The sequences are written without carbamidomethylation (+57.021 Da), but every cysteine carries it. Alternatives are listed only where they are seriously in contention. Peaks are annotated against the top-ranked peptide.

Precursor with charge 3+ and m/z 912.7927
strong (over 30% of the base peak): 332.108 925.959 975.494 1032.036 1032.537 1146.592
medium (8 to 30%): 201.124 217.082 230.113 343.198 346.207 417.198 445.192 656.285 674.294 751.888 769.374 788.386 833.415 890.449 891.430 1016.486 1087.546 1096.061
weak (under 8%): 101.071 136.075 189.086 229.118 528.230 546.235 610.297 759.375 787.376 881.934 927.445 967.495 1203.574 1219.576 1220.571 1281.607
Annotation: 346.207 (y3+ +AQK); 1219.576 (y11+); 610.297 (y11++); 751.888 (y14++ +GLI); 833.415 (y15++ +Y); 890.449 (y16++ +N); 925.959 (y17++ +A); 975.494 (y18++ +V); 1032.036 (y19++ +I); 1096.061 (y20++ +Q); 1146.592 (y21++ +T); 217.082 (b2+ +SE); 332.108 (b3+ +D); 445.192 (b4+ +I); 546.235 (b5+ +T); 674.294 (b6+ +Q); 787.376 (b7+ +I); 881.934 (y16-NH3++); 1087.546 (y20-NH3++); 528.230 (b5-H2O+); 656.285 (b6-H2O+); 769.374 (b7-H2O+); 189.086 (a2+); 417.198 (a4+); 201.124 (VT internal); 229.118 (DI internal); 230.113 (TQ internal); 343.198 (ITQ internal); 101.071 (imm(Q)); 136.075 (imm(Y)); 1032.537 (y19++ isotope); 1220.571 (y11+ isotope)
Proposed sequence: SEDITQIVANYGLICVTRAGNDAQK
Reliability: 99%
PTMs: only the fixed ones
Formula: C115H190N34O41S
Precursor mass error: +0.5 ppm
Intensity explained: 91%
Order not shown by the fragments: S1-E2, G12-I14, C15-D22, A23-K25

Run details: This one is from Homo sapiens. Sample details: material: colorectal tissue, microdissected cells (FFPE); clinical group: normal mucosa. Cleaved with trypsin. Fragmentation method: HCD.